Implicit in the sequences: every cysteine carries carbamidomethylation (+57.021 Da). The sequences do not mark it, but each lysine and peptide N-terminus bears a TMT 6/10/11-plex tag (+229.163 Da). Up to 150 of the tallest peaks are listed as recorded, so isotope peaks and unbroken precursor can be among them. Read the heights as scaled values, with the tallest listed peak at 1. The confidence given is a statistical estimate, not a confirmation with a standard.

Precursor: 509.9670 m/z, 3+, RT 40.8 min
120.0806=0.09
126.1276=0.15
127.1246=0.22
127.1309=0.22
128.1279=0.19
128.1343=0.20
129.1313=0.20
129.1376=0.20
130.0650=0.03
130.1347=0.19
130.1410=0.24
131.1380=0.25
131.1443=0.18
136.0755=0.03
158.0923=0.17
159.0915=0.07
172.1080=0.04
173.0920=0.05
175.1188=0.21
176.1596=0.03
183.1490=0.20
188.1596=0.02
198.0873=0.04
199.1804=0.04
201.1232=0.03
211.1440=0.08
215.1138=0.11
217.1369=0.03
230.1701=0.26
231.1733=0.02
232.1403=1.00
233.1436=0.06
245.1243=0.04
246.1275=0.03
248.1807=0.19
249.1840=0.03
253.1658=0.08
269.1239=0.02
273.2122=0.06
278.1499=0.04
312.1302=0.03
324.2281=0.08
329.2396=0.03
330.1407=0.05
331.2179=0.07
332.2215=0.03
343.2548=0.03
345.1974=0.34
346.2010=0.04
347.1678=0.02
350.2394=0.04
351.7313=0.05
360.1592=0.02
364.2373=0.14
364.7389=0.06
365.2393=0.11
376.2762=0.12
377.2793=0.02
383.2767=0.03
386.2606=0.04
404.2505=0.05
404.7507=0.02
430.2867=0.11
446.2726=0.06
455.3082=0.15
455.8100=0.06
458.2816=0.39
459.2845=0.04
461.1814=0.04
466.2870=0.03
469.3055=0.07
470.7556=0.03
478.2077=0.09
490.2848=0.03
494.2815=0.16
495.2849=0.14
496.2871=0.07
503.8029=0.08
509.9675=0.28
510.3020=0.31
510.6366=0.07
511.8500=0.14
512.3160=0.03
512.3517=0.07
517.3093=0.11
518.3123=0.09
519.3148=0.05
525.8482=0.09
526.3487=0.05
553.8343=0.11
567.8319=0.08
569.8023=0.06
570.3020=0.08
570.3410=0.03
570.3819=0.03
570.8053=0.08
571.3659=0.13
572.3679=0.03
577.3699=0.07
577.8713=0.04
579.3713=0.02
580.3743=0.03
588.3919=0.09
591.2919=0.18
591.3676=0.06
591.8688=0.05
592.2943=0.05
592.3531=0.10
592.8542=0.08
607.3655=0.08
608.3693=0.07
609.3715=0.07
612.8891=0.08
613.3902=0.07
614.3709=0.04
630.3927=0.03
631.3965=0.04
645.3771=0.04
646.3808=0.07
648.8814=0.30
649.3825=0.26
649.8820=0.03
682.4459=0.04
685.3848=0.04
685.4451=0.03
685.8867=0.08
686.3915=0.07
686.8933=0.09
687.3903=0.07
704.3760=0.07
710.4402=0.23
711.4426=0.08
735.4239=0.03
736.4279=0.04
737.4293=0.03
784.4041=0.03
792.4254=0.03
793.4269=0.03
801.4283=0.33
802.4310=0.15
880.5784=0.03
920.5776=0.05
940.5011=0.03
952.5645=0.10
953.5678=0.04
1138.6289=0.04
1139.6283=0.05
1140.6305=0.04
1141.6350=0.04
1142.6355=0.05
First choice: DILRPILMDGR
How sure: almost certain
Molecular formula: C64[13C]4H119N18[15N]O18S | Theoretical neutral mass: 1526.8806 Da | Precursor mass error: -0.9 ppm | Matched intensity: 64% | Cleavages seen: 10 of 10 | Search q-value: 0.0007 | Measured neutral mass: 1526.879 Da | Residues the ladder does not order: none
Annotated peaks:
mz,ion
126.1276,tag reporter
127.1246,tag reporter
127.1309,tag reporter
128.1279,tag reporter
128.1343,tag reporter
129.1313,tag reporter
129.1376,tag reporter
130.1347,tag reporter
130.1410,tag reporter
131.1380,tag reporter
131.1443,tag reporter
158.0923,y1-NH3+
175.1188,y1+
183.1490,PI-CO internal
211.1440,PI internal
215.1138,y2-NH3+
230.1701,cleaved tag
231.1733,cleaved tag 13C
232.1403,y2+
233.1436,y2+ 13C
324.2281,PIL internal
330.1407,y3-NH3+
345.1974,b1+
346.2010,b1+ 13C
347.1678,y3+
360.1592,LMD internal
364.2373,b4++
364.7389,b4++ 13C
383.2767,ILR internal
404.2505,b5-NH3++
404.7507,b5-NH3++ 13C
430.2867,a2+
458.2816,b2+
459.2845,b2+ 13C
461.1814,y4-NH3+
469.3055,b6++
470.7556,y8-NH3++
478.2077,y4+
509.9675,p+++
510.3020,p+++ 13C
510.6366,p+++ 13C2
525.8482,b7++
526.3487,b7++ 13C
571.3659,b3+
572.3679,b3+ 13C
591.2919,y5+
591.3676,b8++
591.8688,b8++ 13C
592.2943,y5+ 13C
592.3531,y10++
592.8542,y10++ 13C
648.8814,b9++
649.3825,b9++ 13C
649.8820,b9++ 13C2
704.3760,y6+
710.4402,b4-NH3+
711.4426,b4-NH3+ 13C
784.4041,y7-NH3+
801.4283,y7+
802.4310,y7+ 13C
920.5776,b6-NH3+
940.5011,y8-NH3+

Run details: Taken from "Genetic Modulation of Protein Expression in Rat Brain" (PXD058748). This one is from Rattus norvegicus. Recorded for this sample: material: whole brain. Protease for the digest: trypsin. Acquisition details: instrument Orbitrap Fusion, fragmentation HCD.